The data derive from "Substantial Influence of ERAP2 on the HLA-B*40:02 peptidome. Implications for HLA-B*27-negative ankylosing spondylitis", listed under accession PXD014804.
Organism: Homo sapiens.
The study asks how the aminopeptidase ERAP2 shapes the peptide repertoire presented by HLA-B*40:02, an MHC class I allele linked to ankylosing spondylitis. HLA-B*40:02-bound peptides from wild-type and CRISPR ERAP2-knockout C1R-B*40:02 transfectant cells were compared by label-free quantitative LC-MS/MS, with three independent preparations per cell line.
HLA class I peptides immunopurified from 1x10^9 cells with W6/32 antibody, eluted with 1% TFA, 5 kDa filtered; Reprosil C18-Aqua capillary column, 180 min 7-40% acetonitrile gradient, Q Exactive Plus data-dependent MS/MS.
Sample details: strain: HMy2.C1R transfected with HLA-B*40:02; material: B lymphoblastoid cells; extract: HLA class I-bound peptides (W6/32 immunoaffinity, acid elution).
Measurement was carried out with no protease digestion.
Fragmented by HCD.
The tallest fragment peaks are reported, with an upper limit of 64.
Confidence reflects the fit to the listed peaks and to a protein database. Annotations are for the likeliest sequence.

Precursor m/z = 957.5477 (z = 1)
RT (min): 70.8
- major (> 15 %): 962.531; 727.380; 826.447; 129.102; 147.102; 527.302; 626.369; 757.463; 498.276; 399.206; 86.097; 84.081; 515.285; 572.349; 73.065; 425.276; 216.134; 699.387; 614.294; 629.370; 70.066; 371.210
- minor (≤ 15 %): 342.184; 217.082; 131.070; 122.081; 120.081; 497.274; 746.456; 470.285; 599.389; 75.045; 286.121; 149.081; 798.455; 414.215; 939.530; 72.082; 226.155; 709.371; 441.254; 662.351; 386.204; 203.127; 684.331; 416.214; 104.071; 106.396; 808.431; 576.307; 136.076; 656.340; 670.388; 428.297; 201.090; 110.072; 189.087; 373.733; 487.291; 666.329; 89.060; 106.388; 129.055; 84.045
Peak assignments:
y5 572.35
y6 +G 629.37
y7 +K 757.46
b2 +AE 201.09
b4 +KG 386.20
b6 +PM 614.29
b7 +I 727.38
b8 +V 826.45
b7-H2O 709.37
b8-H2O 808.43
a7 699.39
a8 798.46
p-H2O 939.53
int. GPM 286.12
int. PMI 342.18
int. GPMI 399.21
int. KGPM 414.22
int. PMIV 441.25
immonium P 70.07
immonium V 72.08
immonium E-H2O 84.05
immonium K-NH3 84.08
immonium L/I 86.10
Best hit: AEKGPMIVL, probability 99%
Modifications: none
Molecular formula: C43H76N10O12S
Calculated mass: 956.5365 Da
Mass error: +4.1 ppm
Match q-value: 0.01
Protein: Cell division control protein 6 homolog (CDC6, Q99741)
Protein positions: 273-281
Organism: Homo sapiens
Stretches of unproven order: A1-E2, P5-M6